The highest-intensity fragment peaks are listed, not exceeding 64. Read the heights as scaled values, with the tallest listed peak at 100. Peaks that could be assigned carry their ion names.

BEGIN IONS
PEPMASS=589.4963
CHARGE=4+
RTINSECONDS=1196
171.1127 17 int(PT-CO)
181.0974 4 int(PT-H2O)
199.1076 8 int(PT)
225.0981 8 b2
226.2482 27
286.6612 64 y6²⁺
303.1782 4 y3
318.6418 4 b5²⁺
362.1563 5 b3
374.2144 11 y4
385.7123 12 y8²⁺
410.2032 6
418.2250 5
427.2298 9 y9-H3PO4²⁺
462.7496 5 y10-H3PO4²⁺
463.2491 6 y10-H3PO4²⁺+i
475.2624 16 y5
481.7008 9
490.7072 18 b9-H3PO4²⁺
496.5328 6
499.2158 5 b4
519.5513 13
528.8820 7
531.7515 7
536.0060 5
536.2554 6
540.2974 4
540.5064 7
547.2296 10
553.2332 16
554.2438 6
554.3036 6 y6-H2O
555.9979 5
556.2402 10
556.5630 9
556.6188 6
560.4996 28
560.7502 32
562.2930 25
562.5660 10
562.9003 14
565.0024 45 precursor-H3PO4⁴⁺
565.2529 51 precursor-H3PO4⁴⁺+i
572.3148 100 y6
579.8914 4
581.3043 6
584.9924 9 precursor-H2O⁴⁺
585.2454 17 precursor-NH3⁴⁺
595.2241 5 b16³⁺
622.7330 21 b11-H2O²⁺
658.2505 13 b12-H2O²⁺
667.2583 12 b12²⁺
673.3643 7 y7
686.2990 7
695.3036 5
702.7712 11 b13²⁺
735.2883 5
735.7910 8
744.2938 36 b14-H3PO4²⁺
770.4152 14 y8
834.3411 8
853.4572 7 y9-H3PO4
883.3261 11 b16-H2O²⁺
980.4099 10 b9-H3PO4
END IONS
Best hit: HSHHHSSST[+79.9663]PSAAT[+79.9663]PTPTAGAR
Match confidence: doubtful
Alternative assignments: HSHHHSSS[+79.9663]TPSAAT[+79.9663]PTPTAGAR (doubtful); HSHHHS[+79.9663]SSTPSAAT[+79.9663]PTPTAGAR (doubtful); HSHHHSS[+79.9663]STPSAAT[+79.9663]PTPTAGAR (doubtful)
Neutral mass: 2353.956 Da

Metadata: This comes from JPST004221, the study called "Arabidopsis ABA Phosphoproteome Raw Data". The biological material was derived from Arabidopsis thaliana. Experimental condition: strain: Col-0; genotype: wild type; material: root; treatment: abscisic acid (ABA); dose: 50 µM; time: 0 min; extract: phosphopeptide enrichment (HAMMOC). The protein sample was treated with trypsin for digestion. Mass spectrometer: Q Exactive. Fragmentation method: HCD.